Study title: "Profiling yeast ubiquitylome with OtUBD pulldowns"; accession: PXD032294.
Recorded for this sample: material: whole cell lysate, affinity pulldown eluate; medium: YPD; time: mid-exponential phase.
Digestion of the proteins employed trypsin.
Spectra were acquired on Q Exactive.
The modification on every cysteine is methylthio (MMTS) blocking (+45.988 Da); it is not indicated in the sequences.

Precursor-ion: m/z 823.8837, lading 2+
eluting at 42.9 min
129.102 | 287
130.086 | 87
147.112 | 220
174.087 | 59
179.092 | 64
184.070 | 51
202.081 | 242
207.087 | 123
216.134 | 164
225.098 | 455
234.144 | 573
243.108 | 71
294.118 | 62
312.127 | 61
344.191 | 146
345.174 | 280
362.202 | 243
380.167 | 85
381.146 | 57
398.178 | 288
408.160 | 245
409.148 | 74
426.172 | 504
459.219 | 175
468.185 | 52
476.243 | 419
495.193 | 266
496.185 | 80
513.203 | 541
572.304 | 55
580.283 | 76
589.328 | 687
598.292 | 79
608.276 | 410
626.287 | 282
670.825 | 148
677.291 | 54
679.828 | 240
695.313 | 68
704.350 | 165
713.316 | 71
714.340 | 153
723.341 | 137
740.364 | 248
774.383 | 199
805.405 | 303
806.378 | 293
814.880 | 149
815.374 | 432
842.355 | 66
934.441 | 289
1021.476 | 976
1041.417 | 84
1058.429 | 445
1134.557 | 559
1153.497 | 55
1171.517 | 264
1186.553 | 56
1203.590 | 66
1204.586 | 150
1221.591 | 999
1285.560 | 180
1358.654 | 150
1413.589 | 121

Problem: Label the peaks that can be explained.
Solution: 147.112 -> y1 +K | 234.144 -> y2 +S | 362.202 -> y3 +Q | 476.243 -> y4 +N | 589.328 -> y5 +L | 704.350 -> y6 +D | 805.405 -> y7 +T | 934.441 -> y8 +E | 1021.476 -> y9 +S | 1134.557 -> y10 +L | 1221.591 -> y11 +S | 1358.654 -> y12 +H | 679.828 -> y12^2 | 723.341 -> y13^2 +S | 202.081 -> b2 +NS | 426.172 -> b4 +SH | 513.203 -> b5 +S | 626.287 -> b6 +L | 713.316 -> b7 +S | 842.355 -> b8 +E | 1058.429 -> b10 +TD | 1171.517 -> b11 +L | 1285.560 -> b12 +N | 129.102 -> y1-H2O | 130.086 -> y1-NH3 | 216.134 -> y2-H2O | 344.191 -> y3-H2O | 345.174 -> y3-NH3 | 459.219 -> y4-NH3 | 572.304 -> y5-NH3 | 1203.590 -> y11-H2O | 670.825 -> y12-H2O^2 | 714.340 -> y13-H2O^2 | 184.070 -> b2-H2O | 408.160 -> b4-H2O | 409.148 -> b4-NH3 | 495.193 -> b5-H2O | 608.276 -> b6-H2O | 695.313 -> b7-H2O | 1153.497 -> b11-H2O | 174.087 -> a2 | 398.178 -> a4 | 598.292 -> a6 | 814.880 -> precursor-H2O^2 | 815.374 -> precursor-NH3^2 | 207.087 -> int(SH-H2O) | 225.098 -> int(SH) | 243.108 -> int(NQ) | 294.118 -> int(SSH-H2O) | 312.127 -> int(SSH)

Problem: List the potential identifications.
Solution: NSSHSLSETDLNQSK
Posterior probability: 0.99

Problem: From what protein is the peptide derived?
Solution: Protein ECM21 (ECM21, P38167), residues 12 to 26.

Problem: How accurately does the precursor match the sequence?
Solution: The deviation from the calculated m/z of 823.8845 is -0.9 ppm.

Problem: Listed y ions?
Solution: y1, y2, y3, y4, y5, y6, y7, y8, y9, y10, y11, y12 and y13.